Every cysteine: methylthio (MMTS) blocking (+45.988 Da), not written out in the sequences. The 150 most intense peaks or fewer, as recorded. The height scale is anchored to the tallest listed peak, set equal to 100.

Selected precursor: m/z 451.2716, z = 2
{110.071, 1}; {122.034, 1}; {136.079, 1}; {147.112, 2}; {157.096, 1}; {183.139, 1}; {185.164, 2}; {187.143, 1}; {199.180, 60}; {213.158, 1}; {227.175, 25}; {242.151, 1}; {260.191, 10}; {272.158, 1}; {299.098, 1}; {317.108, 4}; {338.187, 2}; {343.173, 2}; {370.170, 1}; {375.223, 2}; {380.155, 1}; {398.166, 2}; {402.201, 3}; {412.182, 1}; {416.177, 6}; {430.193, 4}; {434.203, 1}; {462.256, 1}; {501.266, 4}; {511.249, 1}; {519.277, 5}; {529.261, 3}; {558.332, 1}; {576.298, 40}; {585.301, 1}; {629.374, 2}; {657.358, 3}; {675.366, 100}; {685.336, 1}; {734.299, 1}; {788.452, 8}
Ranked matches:
1. LIVGGSDLK 0.99
Error: +0.7 ppm
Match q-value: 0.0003
Precursor neutral mass: 900.529 Da
Identified fragments:
147.11	y1
375.22	y3
462.26	y4
519.28	y5
576.30	y6
675.37	y7
338.19	y7++
788.45	y8
227.18	b2
501.27	y5-H2O
657.36	y7-H2O
199.18	a2
157.10	int. VG
185.16	int. IV-CO
213.16	int. IV
317.11	int. GGSD

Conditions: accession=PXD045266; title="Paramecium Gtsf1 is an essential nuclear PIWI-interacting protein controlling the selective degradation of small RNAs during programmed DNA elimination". Origin (species): Paramecium triaurelia. Sample details: strain: 51; material: whole cells; time: about 1.5 h before onset of autogamy; extract: anti-FLAG immunoprecipitation. Protein cleavage by trypsin. Analysis was carried out on LTQ Orbitrap Elite.